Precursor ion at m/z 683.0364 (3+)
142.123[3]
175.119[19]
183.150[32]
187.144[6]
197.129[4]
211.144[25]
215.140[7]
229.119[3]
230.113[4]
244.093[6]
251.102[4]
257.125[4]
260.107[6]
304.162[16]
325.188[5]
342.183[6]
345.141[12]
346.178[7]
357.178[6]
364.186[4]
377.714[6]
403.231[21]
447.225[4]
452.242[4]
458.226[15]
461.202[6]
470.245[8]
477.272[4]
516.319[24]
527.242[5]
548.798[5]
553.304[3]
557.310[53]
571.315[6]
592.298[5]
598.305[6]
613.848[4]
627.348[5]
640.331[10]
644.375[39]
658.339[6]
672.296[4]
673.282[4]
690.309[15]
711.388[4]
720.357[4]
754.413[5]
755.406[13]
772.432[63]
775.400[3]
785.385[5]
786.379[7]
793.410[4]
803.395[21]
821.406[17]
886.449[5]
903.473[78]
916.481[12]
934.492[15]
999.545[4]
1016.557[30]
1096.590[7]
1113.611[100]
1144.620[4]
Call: LTQDLSYLPLMQQLVER
Confidence: 99%
Modifications: none
Calculated mass: 2046.0820 Da
Explained intensity: 91%
From protein: Flavodoxin/ferredoxin--NADP reductase (GPY51_06860, A0A6L9JHE2)
Residues: 145-161
Protein's organism: Photorhabdus laumondii
Neutral mass: 2046.087 Da
Assignments: 1113.611: y9; 903.473: y7; 772.432: y6; 557.310: y9(2+); 644.375: y5; 183.150: int(LP-28); 1016.557: y8; 211.144: int(LP); 516.319: y4; 403.231: y3; 803.395: b7-18; 175.119: y1; 821.406: b7; 304.162: y2; 934.492: b8; 458.226: b4; 755.406: y6-17; 916.481: b8-18; 345.141: int(TQD); 640.331: b6-18; 470.245: int(PLMQ); 346.178: int(LSY-18); 215.140: b2; 1096.590: y9-17; 571.315: b5; 187.144: a2; 342.183: int(PLM); 377.714: y6-18(2+); 598.305: int(PLMQQ); 260.107: int(MQ); 357.178: int(QDL); 244.093: int(QD); 658.339: b6; 548.798: y9-17(2+); 886.449: y7-17; 627.348: y5-17; 325.188: b3-18; 452.242: y7(2+); 613.848: y10(2+); 711.388: int(PLMQQL); 793.410: a7; 230.113: int(TQ); 477.272: int(LSYL); 364.186: int(LSY); 1144.620: b10; 251.102: int(SY); 257.125: int(QQ); 197.129: b2-18; 553.304: b5-18; 229.119: int(DL)

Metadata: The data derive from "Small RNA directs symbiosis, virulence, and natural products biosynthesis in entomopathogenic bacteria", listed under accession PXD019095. Sample species: Photorhabdus laumondii. The study examines how the Hfq-dependent small RNA ArcZ controls specialized metabolite production in entomopathogenic bacteria by base-pairing with the mRNA of the repressor HexA. Label-free proteomics of bacterial cell pellets was used alongside transcriptomics to describe the regulon. enzyme=trypsin. The instrument used was Q Exactive.